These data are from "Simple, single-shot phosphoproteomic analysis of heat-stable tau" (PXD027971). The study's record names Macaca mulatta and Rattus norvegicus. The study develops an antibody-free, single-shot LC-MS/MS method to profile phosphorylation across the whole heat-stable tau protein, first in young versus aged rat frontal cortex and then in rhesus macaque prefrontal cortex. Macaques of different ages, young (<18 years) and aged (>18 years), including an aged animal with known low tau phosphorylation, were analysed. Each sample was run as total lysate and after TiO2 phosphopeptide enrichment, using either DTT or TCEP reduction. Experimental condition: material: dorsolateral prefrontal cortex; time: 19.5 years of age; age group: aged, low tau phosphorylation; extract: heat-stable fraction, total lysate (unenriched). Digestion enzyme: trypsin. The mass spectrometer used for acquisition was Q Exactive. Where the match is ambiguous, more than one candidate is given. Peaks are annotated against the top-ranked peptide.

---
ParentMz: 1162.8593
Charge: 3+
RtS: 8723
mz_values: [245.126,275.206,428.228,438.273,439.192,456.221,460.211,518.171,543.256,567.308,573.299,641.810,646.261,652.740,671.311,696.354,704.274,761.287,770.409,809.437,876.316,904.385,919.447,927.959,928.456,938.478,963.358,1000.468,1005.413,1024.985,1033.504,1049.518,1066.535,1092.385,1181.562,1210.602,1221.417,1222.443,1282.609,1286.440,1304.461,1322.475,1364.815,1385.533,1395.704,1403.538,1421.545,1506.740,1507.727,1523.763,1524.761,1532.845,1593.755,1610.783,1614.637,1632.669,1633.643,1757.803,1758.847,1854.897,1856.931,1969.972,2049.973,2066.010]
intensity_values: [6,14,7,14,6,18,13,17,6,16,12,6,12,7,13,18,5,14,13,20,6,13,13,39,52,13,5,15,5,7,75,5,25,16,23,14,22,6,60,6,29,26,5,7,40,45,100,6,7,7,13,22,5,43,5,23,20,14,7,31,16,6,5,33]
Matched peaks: 275.206 [y2 +KK], 438.273 [y3 +Y], 567.308 [y4 +E], 696.354 [y5 +E], 809.437 [y6 +L], 938.478 [y7 +E], 1066.535 [y8 +Q], 1181.562 [y9 +D], 1282.609 [y10 +T], 641.810 [y10^2+], 1395.704 [y11 +L], 1523.763 [y12 +Q], 1610.783 [y13 +S], 1854.897 [y15 +PF], 927.959 [y15^2+], 2066.010 [y17 +PN], 1033.504 [y17^2+], 518.171 [b5], 646.261 [b6 +K], 761.287 [b7 +D], 876.316 [b8 +D], 963.358 [b9 +S], 1092.385 [b10 +E], 1221.417 [b11 +E], 1322.475 [b12 +T], 1421.545 [b13 +V], 1632.669 [b15 +PN], 1049.518 [y8-NH3], 1506.740 [y12-NH3], 1593.755 [y13-NH3], 919.447 [y15-NH3^2+], 1024.985 [y17-NH3^2+], 1304.461 [b12-H2O], 652.740 [b12-H2O^2+], 1403.538 [b13-H2O], 1614.637 [b15-H2O], 245.126 [PF internal], 456.221 [PNPF internal], 543.256 [PNPFS internal], 573.299 [PFSQL internal], 671.311 [PNPFSQ internal], 928.456 [y15^2+ iso1], 1524.761 [y12 iso1]
Peptide call: GDEDTKDDSEETVPNPFSQLTDQELEEYKK
Estimated probability: 99%
Mods: none
Formula: C147H224N36O62
Calculated monoisotopic mass: 3485.5482 Da
Precursor mass error: +2.3 ppm
Cleavages seen: 22 of 29
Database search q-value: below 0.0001
Order not shown by the fragments: G1-T5, P14-N15, P16-F17